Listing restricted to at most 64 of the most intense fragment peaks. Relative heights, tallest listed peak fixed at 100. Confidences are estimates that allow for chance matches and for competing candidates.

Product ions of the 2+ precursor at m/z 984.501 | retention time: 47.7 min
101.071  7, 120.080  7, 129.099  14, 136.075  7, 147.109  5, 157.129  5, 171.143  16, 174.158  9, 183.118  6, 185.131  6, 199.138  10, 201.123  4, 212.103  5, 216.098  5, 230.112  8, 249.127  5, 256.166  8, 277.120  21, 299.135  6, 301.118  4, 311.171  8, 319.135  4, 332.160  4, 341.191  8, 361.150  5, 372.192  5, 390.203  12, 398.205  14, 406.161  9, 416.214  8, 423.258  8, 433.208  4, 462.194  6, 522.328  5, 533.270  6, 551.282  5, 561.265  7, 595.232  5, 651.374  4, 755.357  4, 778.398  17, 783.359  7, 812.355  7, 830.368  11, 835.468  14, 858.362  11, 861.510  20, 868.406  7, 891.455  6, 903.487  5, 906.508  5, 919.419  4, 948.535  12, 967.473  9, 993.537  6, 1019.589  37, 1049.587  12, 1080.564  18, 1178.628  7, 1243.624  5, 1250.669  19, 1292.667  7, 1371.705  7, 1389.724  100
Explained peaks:
| m/z | ion |
|---|---|
| 101.07 | imm(Q) |
| 136.08 | imm(Y) |
| 201.12 | b2 |
| 311.17 | b3-H2O |
| 398.21 | b4-H2O |
| 416.21 | b4 |
| 423.26 | y3 |
| 522.33 | y4 |
| 561.27 | b5-H2O |
| 651.37 | y5 |
| 861.51 | y7 |
| 919.42 | b8 |
| 948.54 | y8 |
| 1049.59 | y9 |
| 1178.63 | y10 |
| 1292.67 | y11 |
| 1371.71 | y12-H2O |
| 1389.72 | y12 |
ID: VTQSYPNETSPLEVYLK
Est. probability: 0.99
Modified residues: none; Calculated mass: 1966.9888 Da; Share of listed intensity explained: 38%; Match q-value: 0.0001; Stretches of unproven order: V1-T2, Q3-S4, P11-L12, Y15-K17

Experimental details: Digested with trypsin.